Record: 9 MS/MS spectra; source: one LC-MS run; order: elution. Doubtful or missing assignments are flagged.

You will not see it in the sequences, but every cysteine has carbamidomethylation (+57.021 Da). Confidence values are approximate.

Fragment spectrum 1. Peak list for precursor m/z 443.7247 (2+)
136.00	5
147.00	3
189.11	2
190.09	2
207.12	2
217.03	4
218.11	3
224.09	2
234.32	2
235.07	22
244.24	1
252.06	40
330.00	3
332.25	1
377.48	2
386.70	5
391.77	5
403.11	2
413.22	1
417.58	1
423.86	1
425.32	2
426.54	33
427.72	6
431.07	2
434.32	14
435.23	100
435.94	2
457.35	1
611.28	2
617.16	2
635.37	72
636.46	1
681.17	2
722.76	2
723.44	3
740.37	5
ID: NHPVYEK
Confidence: near certain, 99%
Next best: none
Intensity explained: 49% | Species: Acetobacterium wieringae | Order taken from the database: P3-Y5
Interpreted peaks:
136.00	5	immonium Y
147.00	3	y1
189.11	2	unknown
190.09	2	unknown
207.12	2	unknown
217.03	4	unknown
218.11	3	unknown
224.09	2	a2
234.32	2	unknown
235.07	22	b2-NH3
244.24	1	unknown
252.06	40	b2
330.00	3	unknown
332.25	1	unknown
377.48	2	unknown
386.70	5	y6++
391.77	5	unknown
403.11	2	unknown
413.22	1	unknown
417.58	1	unknown
423.86	1	unknown
425.32	2	unknown
426.54	33	unknown
427.72	6	unknown
431.07	2	unknown
434.32	14	p-H2O++
435.23	100	unknown
435.94	2	unknown
457.35	1	unknown
611.28	2	b5
617.16	2	unknown
635.37	72	y5
636.46	1	y5 iso1
681.17	2	unknown
722.76	2	unknown
723.44	3	b6-NH3
740.37	5	b6

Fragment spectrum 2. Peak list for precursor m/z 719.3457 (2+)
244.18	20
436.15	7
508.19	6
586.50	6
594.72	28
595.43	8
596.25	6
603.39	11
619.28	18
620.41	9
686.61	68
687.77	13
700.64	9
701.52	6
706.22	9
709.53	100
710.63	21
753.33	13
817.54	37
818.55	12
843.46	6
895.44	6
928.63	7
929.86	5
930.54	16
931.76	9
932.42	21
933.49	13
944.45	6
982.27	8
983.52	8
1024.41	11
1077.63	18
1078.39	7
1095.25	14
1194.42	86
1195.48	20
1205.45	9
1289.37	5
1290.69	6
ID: unidentified

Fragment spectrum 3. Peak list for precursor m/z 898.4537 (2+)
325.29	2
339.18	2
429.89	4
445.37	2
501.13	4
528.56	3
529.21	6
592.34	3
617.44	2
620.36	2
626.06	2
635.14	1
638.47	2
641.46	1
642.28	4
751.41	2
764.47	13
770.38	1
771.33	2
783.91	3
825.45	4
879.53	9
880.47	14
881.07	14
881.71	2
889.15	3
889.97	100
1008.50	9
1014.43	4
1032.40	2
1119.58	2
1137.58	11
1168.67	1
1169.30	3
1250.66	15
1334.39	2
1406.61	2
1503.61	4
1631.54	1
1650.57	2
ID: QTCGVLEEDTAFGIKK
Confidence: near certain, 99%
Next best: none
Intensity explained: 35% | Species: Anaerotignum neopropionicum | Order taken from the database: Q1-T2, C3-V5, T10-A11, G13-K16
Interpreted peaks:
325.29	2	unknown
339.18	2	unknown
429.89	4	unknown
445.37	2	y4
501.13	4	unknown
528.56	3	unknown
529.21	6	b5-NH3
592.34	3	y5
617.44	2	unknown
620.36	2	unknown
626.06	2	y11++
635.14	1	unknown
638.47	2	unknown
641.46	1	unknown
642.28	4	b6-NH3
751.41	2	unknown
764.47	13	y7
770.38	1	b7-H2O
771.33	2	b7-NH3
783.91	3	y14++
825.45	4	unknown
879.53	9	y8
880.47	14	unknown
881.07	14	unknown
881.71	2	unknown
889.15	3	unknown
889.97	100	unknown
1008.50	9	y9
1014.43	4	b9-H2O
1032.40	2	b9
1119.58	2	y10-H2O
1137.58	11	y10
1168.67	1	unknown
1169.30	3	unknown
1250.66	15	y11
1334.39	2	unknown
1406.61	2	unknown
1503.61	4	b14-H2O
1631.54	1	unknown
1650.57	2	unknown

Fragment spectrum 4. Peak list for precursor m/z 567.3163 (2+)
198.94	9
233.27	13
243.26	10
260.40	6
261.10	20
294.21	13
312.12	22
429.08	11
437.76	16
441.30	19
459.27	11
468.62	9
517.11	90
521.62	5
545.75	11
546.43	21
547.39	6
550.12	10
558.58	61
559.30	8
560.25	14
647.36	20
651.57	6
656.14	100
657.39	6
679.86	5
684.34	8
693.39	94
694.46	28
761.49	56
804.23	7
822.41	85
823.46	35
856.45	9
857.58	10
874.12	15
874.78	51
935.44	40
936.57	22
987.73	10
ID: TPIEFSAGAIK
Confidence: near certain, 99%
Next best: none
Intensity explained: 65% | Order taken from the database: A7-A9
Interpreted peaks:
198.94	9	b2
233.27	13	unknown
243.26	10	y2-NH3
260.40	6	y2
261.10	20	unknown
294.21	13	b3-H2O
312.12	22	b3
429.08	11	unknown
437.76	16	unknown
441.30	19	b4
459.27	11	y5
468.62	9	y9++
517.11	90	y10++
521.62	5	unknown
545.75	11	unknown
546.43	21	y6
547.39	6	y6 iso1
550.12	10	unknown
558.58	61	p-H2O++
559.30	8	unknown
560.25	14	a5
647.36	20	a6
651.57	6	unknown
656.14	100	unknown
657.39	6	unknown
679.86	5	unknown
684.34	8	unknown
693.39	94	y7
694.46	28	y7 iso1
761.49	56	unknown
804.23	7	y8-H2O
822.41	85	y8
823.46	35	y8 iso1
856.45	9	b9-H2O
857.58	10	unknown
874.12	15	unknown
874.78	51	unknown
935.44	40	y9
936.57	22	y9 iso1
987.73	10	b10

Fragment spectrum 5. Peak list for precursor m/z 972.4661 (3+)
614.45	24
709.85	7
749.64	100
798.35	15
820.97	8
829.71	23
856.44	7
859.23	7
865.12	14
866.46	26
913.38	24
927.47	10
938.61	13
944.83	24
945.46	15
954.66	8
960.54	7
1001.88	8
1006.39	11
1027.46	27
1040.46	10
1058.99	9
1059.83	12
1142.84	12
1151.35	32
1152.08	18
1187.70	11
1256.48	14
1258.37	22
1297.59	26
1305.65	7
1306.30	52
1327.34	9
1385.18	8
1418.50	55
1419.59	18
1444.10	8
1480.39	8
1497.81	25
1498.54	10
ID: LADTHFIELM(ox)ACPGGCVNGGGQPIVSAK
Confidence: near certain, 99%
Next best: none
Intensity explained: 79% | Order taken from the database: L1-I7, P13-V17, G21-Q22, P23-I24, S26-A27
Interpreted peaks:
614.45	24	y6
709.85	7	b12++
749.64	100	y16++
798.35	15	b7
820.97	8	unknown
829.71	23	y17++
856.44	7	y9
859.23	7	unknown
865.12	14	y18++
866.46	26	unknown
913.38	24	y10
927.47	10	b8
938.61	13	y19++
944.83	24	b17++
945.46	15	unknown
954.66	8	unknown
960.54	7	unknown
1001.88	8	b18++
1006.39	11	unknown
1027.46	27	y11
1040.46	10	b9
1058.99	9	b20++
1059.83	12	y21++
1142.84	12	unknown
1151.35	32	b22++
1152.08	18	unknown
1187.70	11	b10
1256.48	14	b24++
1258.37	22	y24++ or b11
1297.59	26	b25-NH3++ or b25-H2O++
1305.65	7	unknown
1306.30	52	b25++
1327.34	9	unknown
1385.18	8	b27++
1418.50	55	b12
1419.59	18	b12 iso1
1444.10	8	unknown
1480.39	8	unknown
1497.81	25	y16
1498.54	10	unknown

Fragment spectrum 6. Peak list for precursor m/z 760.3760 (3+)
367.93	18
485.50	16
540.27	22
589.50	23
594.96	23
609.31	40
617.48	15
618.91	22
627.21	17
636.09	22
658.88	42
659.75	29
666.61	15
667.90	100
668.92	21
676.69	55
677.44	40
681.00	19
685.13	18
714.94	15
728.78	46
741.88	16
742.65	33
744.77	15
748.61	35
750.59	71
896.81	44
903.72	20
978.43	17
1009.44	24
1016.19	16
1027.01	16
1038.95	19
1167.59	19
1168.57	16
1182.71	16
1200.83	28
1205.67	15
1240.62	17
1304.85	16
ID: IGYVDVSHDITPVMSVNNYR
Confidence: toss-up, 60%
Next best: none
Interpreted peaks:
367.93	18	b7++ or y6-H2O++
485.50	16	unknown
540.27	22	y9++
589.50	23	unknown
594.96	23	unknown
609.31	40	unknown
617.48	15	unknown
618.91	22	unknown
627.21	17	unknown
636.09	22	unknown
658.88	42	unknown
659.75	29	unknown
666.61	15	unknown
667.90	100	unknown
668.92	21	unknown
676.69	55	unknown
677.44	40	unknown
681.00	19	unknown
685.13	18	unknown
714.94	15	unknown
728.78	46	unknown
741.88	16	unknown
742.65	33	unknown
744.77	15	unknown
748.61	35	unknown
750.59	71	unknown
896.81	44	unknown
903.72	20	unknown
978.43	17	unknown
1009.44	24	unknown
1016.19	16	unknown
1027.01	16	unknown
1038.95	19	unknown
1167.59	19	unknown
1168.57	16	unknown
1182.71	16	unknown
1200.83	28	unknown
1205.67	15	unknown
1240.62	17	unknown
1304.85	16	unknown

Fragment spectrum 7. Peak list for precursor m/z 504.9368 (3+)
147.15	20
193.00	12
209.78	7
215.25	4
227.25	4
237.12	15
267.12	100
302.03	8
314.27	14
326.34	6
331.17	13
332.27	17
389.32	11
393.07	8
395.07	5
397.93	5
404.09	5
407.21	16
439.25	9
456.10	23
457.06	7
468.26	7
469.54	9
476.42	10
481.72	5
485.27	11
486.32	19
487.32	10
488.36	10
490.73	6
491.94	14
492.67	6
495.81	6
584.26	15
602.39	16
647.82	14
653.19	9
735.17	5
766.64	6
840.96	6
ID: TVTFFDTVAPTVSK
Confidence: toss-up, 60%
Next best: none
Interpreted peaks:
147.15	20	y1
193.00	12	unknown
209.78	7	unknown
215.25	4	unknown
227.25	4	unknown
237.12	15	unknown
267.12	100	unknown
302.03	8	b3 or y6++
314.27	14	unknown
326.34	6	unknown
331.17	13	unknown
332.27	17	unknown
389.32	11	unknown
393.07	8	unknown
395.07	5	unknown
397.93	5	b7-H2O++
404.09	5	unknown
407.21	16	unknown
439.25	9	unknown
456.10	23	b8++
457.06	7	unknown
468.26	7	unknown
469.54	9	unknown
476.42	10	unknown
481.72	5	unknown
485.27	11	unknown
486.32	19	unknown
487.32	10	unknown
488.36	10	unknown
490.73	6	unknown
491.94	14	b9++
492.67	6	unknown
495.81	6	unknown
584.26	15	unknown
602.39	16	y6
647.82	14	y12-H2O++
653.19	9	unknown
735.17	5	unknown
766.64	6	unknown
840.96	6	unknown

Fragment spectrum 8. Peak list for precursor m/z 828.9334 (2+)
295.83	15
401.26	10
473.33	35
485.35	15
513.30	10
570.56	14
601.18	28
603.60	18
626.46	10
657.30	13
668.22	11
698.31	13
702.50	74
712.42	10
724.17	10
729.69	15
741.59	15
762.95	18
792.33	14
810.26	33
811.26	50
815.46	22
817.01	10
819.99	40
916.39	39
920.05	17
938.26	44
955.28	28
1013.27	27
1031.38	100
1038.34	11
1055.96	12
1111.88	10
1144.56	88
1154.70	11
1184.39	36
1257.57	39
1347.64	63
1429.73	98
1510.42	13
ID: NIGDILDTLTQYYK
Confidence: near certain, 99%
Next best: none
Intensity explained: 68% | Species: Acetobacterium wieringae | Order taken from the database: N1-I2, G3-D4, Y13-K14
Interpreted peaks:
295.83	15	unknown
401.26	10	unknown
473.33	35	y3
485.35	15	a5
513.30	10	b5
570.56	14	unknown
601.18	28	y4
603.60	18	unknown
626.46	10	b6
657.30	13	unknown
668.22	11	unknown
698.31	13	unknown
702.50	74	y5
712.42	10	unknown
724.17	10	b7-NH3
729.69	15	unknown
741.59	15	b7
762.95	18	y13-H2O++
792.33	14	unknown
810.26	33	unknown
811.26	50	unknown
815.46	22	y6
817.01	10	unknown
819.99	40	p-H2O++
916.39	39	y7
920.05	17	unknown
938.26	44	unknown
955.28	28	b9
1013.27	27	unknown
1031.38	100	y8
1038.34	11	b10-H2O
1055.96	12	unknown
1111.88	10	unknown
1144.56	88	y9
1154.70	11	unknown
1184.39	36	b11
1257.57	39	y10
1347.64	63	b12
1429.73	98	y12
1510.42	13	unknown

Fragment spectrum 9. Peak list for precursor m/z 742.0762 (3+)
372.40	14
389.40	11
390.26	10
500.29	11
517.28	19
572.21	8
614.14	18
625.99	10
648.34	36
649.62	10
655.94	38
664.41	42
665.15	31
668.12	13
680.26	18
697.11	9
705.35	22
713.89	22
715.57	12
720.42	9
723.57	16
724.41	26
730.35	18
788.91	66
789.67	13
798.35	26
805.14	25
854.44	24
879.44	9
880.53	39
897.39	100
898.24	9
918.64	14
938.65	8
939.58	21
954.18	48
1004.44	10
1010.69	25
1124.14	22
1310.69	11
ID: ISNIQELVPLLEQVMQANGK
Confidence: very likely, 90%
Next best: none
Intensity explained: 58% | Species: Anaerotignum neopropionicum | Order taken from the database: I1-L7, P9-L11, E12-V14, N18-K20
Interpreted peaks:
372.40	14	unknown
389.40	11	y4
390.26	10	unknown
500.29	11	y5-NH3
517.28	19	y5
572.21	8	unknown
614.14	18	unknown
625.99	10	unknown
648.34	36	y6
649.62	10	unknown
655.94	38	unknown
664.41	42	y12++
665.15	31	unknown
668.12	13	unknown
680.26	18	unknown
697.11	9	unknown
705.35	22	unknown
713.89	22	y13++
715.57	12	unknown
720.42	9	unknown
723.57	16	unknown
724.41	26	unknown
730.35	18	y7-NH3 or b13-H2O++
788.91	66	b14++
789.67	13	unknown
798.35	26	b7
805.14	25	unknown
854.44	24	b15++
879.44	9	b8-H2O
880.53	39	b8-NH3
897.39	100	b8
898.24	9	b8 iso1
918.64	14	b16++
938.65	8	unknown
939.58	21	unknown
954.18	48	b17++
1004.44	10	y9
1010.69	25	unknown
1124.14	22	unknown
1310.69	11	y12-NH3

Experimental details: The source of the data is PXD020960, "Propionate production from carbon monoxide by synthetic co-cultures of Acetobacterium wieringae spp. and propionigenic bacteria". The study's record names Acetobacterium wieringae and Anaerotignum neopropionicum DSM 3847. Conditions of this sample: strain: Acetobacterium wieringae strain JM + Anaerotignum neopropionicum DSM 3847; material: cell pellet; treatment: carbon monoxide with 20 mM acetate; medium: basal medium with 1 mM formate, 0.1 g/L yeast extract, 20 mM acetate, CO/N2/CO2 (50:30:20) headspace; time: day 4; extract: SDS lysate, in-gel trypsin digest; fraction: gel slice 1. Proteins were subjected to digestion with trypsin. The fragmentation method was CID, and the measurements were made on LTQ Orbitrap. Fragments were measured at unit resolution, so match them within 0.5 m/z.